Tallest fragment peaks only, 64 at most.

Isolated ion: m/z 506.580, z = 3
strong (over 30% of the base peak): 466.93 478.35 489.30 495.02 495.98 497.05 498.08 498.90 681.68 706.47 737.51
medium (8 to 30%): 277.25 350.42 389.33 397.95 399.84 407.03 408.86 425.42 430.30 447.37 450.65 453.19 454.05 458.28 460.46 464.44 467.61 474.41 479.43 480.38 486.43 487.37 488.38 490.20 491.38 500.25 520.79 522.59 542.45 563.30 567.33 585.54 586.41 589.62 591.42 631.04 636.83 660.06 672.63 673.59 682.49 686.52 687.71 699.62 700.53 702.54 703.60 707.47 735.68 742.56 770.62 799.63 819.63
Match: GVVHFGSQDLESDK
Chance of being right: 99%
Bonds covered: 7 of 13; Protein: Eukaryotic translation initiation factor 3 subunit A (SELMODRAFT_183715, D8SY31); Position in protein: 504-517; Protein's organism: Selaginella moellendorffii; Measured neutral mass: 1516.718 Da; Residues the ladder does not order: G1-V2, V3-H4, F5-Q8, S12-D13
Annotated peaks: y(12)++ 681.68 | y(4) 478.35 | y(6) 706.47 | b(8)++ 407.03 | b(9)++ 464.44 | y(6) 13C 707.47 | b(11)++ 585.54 | y(5) 591.42 | b(13)++ 686.52 | y(10)++ 563.30 | b(10)++ 520.79 | y(4) 13C 479.43

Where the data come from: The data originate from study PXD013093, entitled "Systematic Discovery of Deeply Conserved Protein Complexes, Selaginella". Species of origin: Selaginella moellendorffii. The sample: run type: fraction series; material: green tissue; extract: native protein extract, size exclusion chromatography; fraction: SEC fraction 06. The digest was prepared with trypsin. Tandem mass spectra were obtained on Orbitrap Fusion Lumos. MS2 resolution: low (0.5 m/z tolerance).